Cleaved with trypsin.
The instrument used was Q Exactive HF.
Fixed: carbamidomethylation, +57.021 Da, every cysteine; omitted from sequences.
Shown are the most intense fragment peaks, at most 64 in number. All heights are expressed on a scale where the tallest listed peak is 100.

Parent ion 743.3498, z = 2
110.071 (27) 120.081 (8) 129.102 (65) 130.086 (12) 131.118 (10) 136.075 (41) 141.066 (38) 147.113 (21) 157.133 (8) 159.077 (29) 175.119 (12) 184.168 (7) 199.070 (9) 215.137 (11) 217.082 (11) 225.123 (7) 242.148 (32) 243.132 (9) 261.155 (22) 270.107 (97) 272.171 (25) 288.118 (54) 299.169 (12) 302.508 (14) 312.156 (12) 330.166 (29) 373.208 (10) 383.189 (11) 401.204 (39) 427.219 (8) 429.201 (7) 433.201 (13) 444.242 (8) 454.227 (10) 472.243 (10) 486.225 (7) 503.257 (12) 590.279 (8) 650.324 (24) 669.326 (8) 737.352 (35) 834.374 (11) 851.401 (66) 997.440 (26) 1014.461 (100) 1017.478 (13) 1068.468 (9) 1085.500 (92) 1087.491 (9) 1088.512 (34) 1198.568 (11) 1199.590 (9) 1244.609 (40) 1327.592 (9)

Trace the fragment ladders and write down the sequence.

The precursor has m/z 743.3498 and charge 2+, which gives a neutral mass of 1484.685 Da.

From a start of water plus a proton (19.018), the y ions read from the C-terminal end:
y1 147.113: +128.095 = K
y2 261.155: +114.042 = N
y4 503.257: +242.102 = a gap that may be N + Q (this step gives no order)
y5 650.324: +147.067 = F
y6 737.352: +87.028 = S
y7 851.401: +114.049 = N
y8 1014.461: +163.060 = Y
y9 1085.500: +71.039 = A
y10 1198.568: +113.068 = L/I
From the last y ion to the whole peptide (MH+): 287.12 = a gap that may be M + R, or T + W (this step gives no order)

The b ladder begins at 1.007 (a proton) and is read from the N-terminus:
b2 159.077: +158.070 = a gap that may be A + S, or G + T (this step gives no order)
b3 288.118: +129.041 = E
b4 401.204: +113.086 = L/I
b5 472.243: +71.039 = A

Together the steps give (158.070 Da)ELAYNSF(242.102 Da)NK, with each open stretch written as its mass. I and L are not distinguished.

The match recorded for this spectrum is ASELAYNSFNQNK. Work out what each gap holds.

Gap 158.070 -> AS (158.069)
Gap 242.102 -> NQ (242.102)
The peptide's calculated mass is 1484.690 Da.

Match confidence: very strong
Ions assigned:
  147.113 y_1
  261.155 y_2
  503.257 y_4
  650.324 y_5
  737.352 y_6
  851.401 y_7
  1014.461 y_8
  1085.500 y_9
  1198.568 y_10
  159.077 b_2
  288.118 b_3
  401.204 b_4
  472.243 b_5
  129.102 y_1-H2O
  130.086 y_1-NH3
  486.225 y_4-NH3
  834.374 y_7-NH3
  997.440 y_8-NH3
  1068.468 y_9-NH3
  141.066 b_2-H2O
  270.107 b_3-H2O
  383.189 b_4-H2O
  454.227 b_5-H2O
  373.208 a_4
  444.242 a_5
  199.070 internal SE-H2O
  215.137 internal EL-CO
  217.082 internal SE
  225.123 internal EL-H2O
  243.132 internal EL
  312.156 internal SEL-H2O
  330.166 internal SEL
  120.081 immonium F
  136.075 immonium Y